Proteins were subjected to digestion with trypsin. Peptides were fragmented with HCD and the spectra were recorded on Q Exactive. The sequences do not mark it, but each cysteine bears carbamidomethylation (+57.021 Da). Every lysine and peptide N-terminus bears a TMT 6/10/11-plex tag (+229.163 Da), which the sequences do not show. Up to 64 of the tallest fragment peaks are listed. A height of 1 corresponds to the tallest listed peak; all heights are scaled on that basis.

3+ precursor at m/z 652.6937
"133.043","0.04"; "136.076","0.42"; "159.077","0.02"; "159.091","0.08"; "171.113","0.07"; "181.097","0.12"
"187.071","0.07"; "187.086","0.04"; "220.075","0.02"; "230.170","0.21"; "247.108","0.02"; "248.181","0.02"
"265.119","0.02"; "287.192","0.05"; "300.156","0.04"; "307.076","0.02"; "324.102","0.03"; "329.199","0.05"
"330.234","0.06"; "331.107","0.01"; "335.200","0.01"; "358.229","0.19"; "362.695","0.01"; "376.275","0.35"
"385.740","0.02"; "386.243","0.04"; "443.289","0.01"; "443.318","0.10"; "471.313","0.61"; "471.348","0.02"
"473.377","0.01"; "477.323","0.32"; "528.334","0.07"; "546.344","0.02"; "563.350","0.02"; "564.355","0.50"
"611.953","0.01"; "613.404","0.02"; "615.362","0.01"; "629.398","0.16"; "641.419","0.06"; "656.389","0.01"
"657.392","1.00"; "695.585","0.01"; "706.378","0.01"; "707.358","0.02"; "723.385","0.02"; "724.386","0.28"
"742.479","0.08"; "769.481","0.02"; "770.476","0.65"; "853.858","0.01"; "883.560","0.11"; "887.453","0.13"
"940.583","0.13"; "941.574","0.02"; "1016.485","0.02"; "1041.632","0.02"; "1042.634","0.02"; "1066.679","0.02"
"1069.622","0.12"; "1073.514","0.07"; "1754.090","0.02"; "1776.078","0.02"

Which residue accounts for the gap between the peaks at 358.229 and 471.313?
The gap amounts to 113.084; the matching residue is leucine or isoleucine (L/I) at residue mass 113.084.

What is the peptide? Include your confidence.
GALWILGEYCSTK - confident, 99%

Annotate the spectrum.
Imm-C(cam) = 133.043 | Imm-Y = 136.076 | int. GE-28 = 159.077 | Imm-W = 159.091 | int. LG = 171.113 | int. GE = 187.071 | whole tag = 230.170 | b1 = 287.192 | int. LGE = 300.156 | int. YC = 324.102 | a2 = 330.234 | b2 = 358.229 | y4^2 = 362.695 | y1 = 376.275 | a3 = 443.318 | b3 = 471.313 | y2 = 477.323 | y3-18 = 546.344 | y3 = 564.355 | a4 = 629.398 | b4 = 657.392 | y4-18 = 706.378 | y4-17 = 707.358 | y4 = 724.386 | a5 = 742.479 | b5 = 770.476 | b6 = 883.560 | y5 = 887.453 | b7 = 940.583 | y6 = 1016.485 | a8 = 1041.632 | a8 iso1 = 1042.634 | b8 = 1069.622 | y7 = 1073.514

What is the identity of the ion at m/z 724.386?
m/z 724.386 corresponds to y4, i.e. the last 4 residues (CSTK), charge 1+.

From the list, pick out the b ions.
b1, b2, b3, b4, b5, b6, b7 and b8.